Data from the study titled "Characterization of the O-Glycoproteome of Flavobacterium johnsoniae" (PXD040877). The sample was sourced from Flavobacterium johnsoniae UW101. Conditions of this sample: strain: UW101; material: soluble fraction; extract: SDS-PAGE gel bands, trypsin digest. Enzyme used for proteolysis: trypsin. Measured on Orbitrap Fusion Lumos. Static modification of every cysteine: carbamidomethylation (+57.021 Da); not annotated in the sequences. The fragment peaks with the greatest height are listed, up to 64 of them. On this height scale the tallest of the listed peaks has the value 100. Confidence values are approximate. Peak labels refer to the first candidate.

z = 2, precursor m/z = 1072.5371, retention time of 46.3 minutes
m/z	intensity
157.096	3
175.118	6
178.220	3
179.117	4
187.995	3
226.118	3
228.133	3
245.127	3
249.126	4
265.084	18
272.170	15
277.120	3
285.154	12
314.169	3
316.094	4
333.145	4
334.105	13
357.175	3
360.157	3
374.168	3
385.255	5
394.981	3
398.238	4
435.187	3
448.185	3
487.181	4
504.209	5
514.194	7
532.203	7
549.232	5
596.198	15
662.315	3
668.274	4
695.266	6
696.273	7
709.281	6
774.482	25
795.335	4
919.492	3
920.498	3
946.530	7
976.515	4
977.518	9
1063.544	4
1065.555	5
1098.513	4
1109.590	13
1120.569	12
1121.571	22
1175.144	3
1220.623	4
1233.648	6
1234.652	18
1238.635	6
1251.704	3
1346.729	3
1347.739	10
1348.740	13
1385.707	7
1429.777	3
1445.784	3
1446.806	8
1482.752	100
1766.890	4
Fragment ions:
mz,ion
175.118,y(1)
228.133,int. NI
245.127,int. PF
249.126,int. M(diox)L-CO
265.084,b(2)
272.170,y(2)
277.120,int. M(diox)L
285.154,int. LGN
360.157,b(3)-H2O
374.168,int. PFE
385.255,y(3)
398.238,int. LGNI
435.187,b(4)
448.185,int. M(diox)LGN
532.203,b(5)-NH3
549.232,b(5)
662.315,b(6)
709.281,int. PFEYGD
774.482,y(6)
946.530,y(8)
1109.590,y(9)
1220.623,y(10)-H2O
1238.635,y(10)
1385.707,y(11)
1482.752,y(12)
1766.890,y(15)
Peptide candidates: {"TM(diox)LGNIPFEYGDYLIIPR": "90%"}
Monoisotopic mass: 2143.0660 Da | Cleavages seen: 13 of 17 | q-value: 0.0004 | Protein: Homogentisate 1,2-dioxygenase (Fjoh_0728, A5FM05) | Organism: Flavobacterium johnsoniae